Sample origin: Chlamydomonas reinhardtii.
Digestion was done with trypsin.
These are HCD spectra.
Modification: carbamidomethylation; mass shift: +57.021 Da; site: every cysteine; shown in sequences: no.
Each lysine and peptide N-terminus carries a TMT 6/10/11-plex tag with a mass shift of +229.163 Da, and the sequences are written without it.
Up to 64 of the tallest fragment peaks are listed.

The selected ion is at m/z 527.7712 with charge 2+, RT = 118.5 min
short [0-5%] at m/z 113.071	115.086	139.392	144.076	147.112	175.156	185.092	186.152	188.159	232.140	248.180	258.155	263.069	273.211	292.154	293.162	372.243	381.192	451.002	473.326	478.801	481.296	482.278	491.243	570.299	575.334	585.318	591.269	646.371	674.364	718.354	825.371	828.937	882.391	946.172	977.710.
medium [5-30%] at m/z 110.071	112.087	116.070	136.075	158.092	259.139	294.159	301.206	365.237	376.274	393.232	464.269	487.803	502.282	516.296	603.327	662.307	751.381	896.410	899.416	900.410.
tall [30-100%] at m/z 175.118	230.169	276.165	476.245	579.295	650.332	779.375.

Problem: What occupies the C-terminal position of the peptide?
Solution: R = arginine.

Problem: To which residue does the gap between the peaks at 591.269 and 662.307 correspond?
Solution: The two peaks differ by 71.038; this matches alanine (A), residue mass 71.037.

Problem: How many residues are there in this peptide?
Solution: Residue count: 7.

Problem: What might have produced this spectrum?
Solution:
  YADAETR (prob. 0.99)

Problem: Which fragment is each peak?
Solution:
mz,ion
175.118,y1
276.165,y2
476.245,y4
591.269,y5
662.307,y6
393.232,b1
464.269,b2
579.295,b3
650.332,b4
779.375,b5
158.092,y1-NH3
258.155,y2-H2O
259.139,y2-NH3
365.237,a1
751.381,a5
112.087,immonium R-NH3
136.075,immonium Y
230.169,tag ion

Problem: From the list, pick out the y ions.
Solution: y1, y2, y4, y5 and y6.

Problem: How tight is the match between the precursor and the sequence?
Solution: Since the calculated m/z is 527.7720, the error works out to -1.5 ppm.

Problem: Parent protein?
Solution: Uncharacterized protein (CHLRE_02g100950v5, A0A2K3E2A8), residues 4254 to 4260.